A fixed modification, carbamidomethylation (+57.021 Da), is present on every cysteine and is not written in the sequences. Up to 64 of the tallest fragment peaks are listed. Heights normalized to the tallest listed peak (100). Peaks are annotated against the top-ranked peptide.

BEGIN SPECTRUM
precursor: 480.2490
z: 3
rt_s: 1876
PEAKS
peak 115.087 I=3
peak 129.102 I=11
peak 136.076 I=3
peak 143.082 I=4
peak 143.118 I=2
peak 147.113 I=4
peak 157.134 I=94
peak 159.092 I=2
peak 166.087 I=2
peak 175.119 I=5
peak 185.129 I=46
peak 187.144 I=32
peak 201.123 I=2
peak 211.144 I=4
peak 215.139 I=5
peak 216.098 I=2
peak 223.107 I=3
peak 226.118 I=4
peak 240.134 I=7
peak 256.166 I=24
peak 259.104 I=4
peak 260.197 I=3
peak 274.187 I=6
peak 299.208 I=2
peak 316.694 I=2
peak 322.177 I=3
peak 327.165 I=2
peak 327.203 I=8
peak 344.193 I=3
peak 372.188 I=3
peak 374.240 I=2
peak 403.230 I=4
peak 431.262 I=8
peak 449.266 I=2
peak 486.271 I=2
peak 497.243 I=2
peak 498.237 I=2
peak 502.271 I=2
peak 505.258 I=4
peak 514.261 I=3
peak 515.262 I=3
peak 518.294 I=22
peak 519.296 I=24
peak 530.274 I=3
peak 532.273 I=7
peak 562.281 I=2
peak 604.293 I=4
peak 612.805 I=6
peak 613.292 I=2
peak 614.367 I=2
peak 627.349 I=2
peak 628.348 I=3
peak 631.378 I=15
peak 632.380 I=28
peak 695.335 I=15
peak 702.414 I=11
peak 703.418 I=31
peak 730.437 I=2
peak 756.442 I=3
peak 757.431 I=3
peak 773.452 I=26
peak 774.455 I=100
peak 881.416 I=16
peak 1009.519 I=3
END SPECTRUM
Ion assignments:
| m/z | ion |
|---|---|
| 175.12 | y1 +R |
| 274.19 | y2 +V |
| 403.23 | y3 +E |
| 532.27 | y4 +E |
| 695.34 | y5 +Y |
| 881.42 | y6 +W |
| 1009.52 | y7 +K |
| 505.26 | y7++ |
| 562.28 | y8++ +N |
| 612.81 | y9++ +T |
| 215.14 | b2 +TL |
| 514.26 | y4-H2O |
| 604.29 | y9-NH3++ |
| 187.14 | a2 |
| 136.08 | imm Y |
| 159.09 | imm W |
Candidate: TLTNKWYEEVR
Match probability: 0.99
Chemical formula: C65H99N17O20
Theoretical neutral mass: 1437.7252 Da
Share of listed intensity explained: 18%

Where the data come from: Experimental condition: run type: standard. The spectra were recorded with HCD fragmentation. The peptides are synthetic standards.